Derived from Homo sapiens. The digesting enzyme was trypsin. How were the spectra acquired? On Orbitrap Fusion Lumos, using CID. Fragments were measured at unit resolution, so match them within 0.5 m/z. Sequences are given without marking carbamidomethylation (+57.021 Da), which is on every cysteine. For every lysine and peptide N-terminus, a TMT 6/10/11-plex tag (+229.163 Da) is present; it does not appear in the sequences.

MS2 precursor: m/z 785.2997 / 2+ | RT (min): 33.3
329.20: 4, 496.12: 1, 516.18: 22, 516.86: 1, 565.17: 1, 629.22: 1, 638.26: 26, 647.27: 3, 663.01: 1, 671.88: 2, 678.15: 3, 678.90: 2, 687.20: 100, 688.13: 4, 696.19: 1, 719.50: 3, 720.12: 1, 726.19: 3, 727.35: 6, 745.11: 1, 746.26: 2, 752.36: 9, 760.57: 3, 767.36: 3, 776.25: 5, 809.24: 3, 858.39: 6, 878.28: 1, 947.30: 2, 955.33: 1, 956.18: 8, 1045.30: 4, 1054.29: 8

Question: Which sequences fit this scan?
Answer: GNDPLT[Phospho]S[Phospho]S[Phospho]PGR [almost certain, 99%]

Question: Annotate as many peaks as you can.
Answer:
* 516.18 = b3
* 1054.29 = y8
* 956.18 = y8-H3PO4
* 776.25 = prec-H2O++
* 329.20 = y3
* 726.19 = b5
* 809.24 = b6-H3PO4
* 746.26 = y6-H3PO4
* 565.17 = y5-H3PO4
* 496.12 = y4

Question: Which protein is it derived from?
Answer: DNA replication licensing factor MCM2 (MCM2, P49736), residues 20 to 30.

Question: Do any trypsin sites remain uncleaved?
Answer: Count: 0.

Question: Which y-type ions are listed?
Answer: y3, y4 and y8.

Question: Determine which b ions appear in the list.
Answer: b3 and b5.